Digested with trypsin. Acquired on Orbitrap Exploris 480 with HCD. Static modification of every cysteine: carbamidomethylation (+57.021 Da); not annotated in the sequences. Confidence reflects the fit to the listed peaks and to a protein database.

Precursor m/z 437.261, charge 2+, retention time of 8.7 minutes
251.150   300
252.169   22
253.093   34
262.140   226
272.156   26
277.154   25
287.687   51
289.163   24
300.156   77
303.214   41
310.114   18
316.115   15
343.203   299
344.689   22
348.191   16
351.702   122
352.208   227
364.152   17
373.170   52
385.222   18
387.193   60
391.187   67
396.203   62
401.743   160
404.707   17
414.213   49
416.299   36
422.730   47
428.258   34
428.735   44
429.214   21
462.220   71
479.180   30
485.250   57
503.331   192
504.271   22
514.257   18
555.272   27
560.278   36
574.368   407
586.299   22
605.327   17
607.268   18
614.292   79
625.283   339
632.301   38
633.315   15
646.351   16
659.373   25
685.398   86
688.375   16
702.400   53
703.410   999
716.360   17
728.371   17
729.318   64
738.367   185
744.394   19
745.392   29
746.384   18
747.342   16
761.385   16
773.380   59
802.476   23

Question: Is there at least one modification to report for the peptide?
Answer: No, there is none to report.

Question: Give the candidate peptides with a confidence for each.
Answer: AVEASLKR
Confidence in the match: almost certain

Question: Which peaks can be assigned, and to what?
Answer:
303.214 → y2
416.299 → y3
503.331 → y4
252.169 → y4++
574.368 → y5
287.687 → y5++
703.410 → y6
352.208 → y6++
802.476 → y7
401.743 → y7++
300.156 → b3
685.398 → y6-H2O
343.203 → y6-H2O++
428.258 → precursor-H2O++
Likely interfering peptide: HIYAEDK/2 at m/z 438.22, with b2 251.150, y2 262.140, b3 414.213, y4 462.220, b4 485.250, b5 614.292, y5 625.283, b6 729.318, y6 738.367